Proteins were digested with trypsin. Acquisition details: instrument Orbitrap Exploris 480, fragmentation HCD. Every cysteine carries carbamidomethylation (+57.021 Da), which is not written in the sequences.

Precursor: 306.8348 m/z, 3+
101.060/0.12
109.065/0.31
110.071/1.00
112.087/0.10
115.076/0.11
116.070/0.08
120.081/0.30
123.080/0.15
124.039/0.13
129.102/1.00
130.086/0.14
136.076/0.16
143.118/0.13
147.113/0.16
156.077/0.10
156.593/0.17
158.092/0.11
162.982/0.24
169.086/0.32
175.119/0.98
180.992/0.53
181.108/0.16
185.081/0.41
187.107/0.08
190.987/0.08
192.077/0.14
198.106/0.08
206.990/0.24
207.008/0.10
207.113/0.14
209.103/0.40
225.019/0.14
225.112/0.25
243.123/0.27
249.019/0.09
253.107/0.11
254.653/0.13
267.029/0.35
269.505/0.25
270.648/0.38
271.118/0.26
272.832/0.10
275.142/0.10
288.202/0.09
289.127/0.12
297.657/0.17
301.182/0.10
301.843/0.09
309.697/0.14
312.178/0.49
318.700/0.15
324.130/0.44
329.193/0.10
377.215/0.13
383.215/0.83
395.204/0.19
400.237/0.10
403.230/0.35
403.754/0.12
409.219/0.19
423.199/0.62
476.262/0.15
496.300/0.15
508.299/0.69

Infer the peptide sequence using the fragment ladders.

Converting the precursor at m/z 306.8348 (3+) to neutral mass gives 917.483 Da.

y ladder, read from the C-terminal end, beginning with water plus a proton (19.018):
y1 175.119: +156.101 = R
y2 312.178: +137.059 = H
y3 383.215: +71.037 = A
y4 496.300: +113.085 = L/I
Delta (MH+ - last y): 422.19 = an unread stretch

The b series goes from the N-terminus, and its starting value is a proton (1.007):
b2 209.103: +208.096 = perhaps A + H (order unknown)
b3 324.130: +115.027 = D
b4 423.199: +99.069 = V

So far the sequence reads (208.096 Da)DVLAHR, with masses in place of the unread parts. Read L as L or I.

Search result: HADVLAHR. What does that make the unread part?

HA weighs 208.096, for the gap of 208.096.
Peptide mass: 917.483 Da (calculated).

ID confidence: confident
Peak labels: 110.07 = imm H, 112.09 = imm R-NH3, 156.59 = y2++, 158.09 = y1-NH3, 175.12 = y1, 181.11 = a2, 209.10 = b2, 312.18 = y2, 324.13 = b3, 383.22 = y3, 395.20 = a4, 423.20 = b4, 496.30 = y4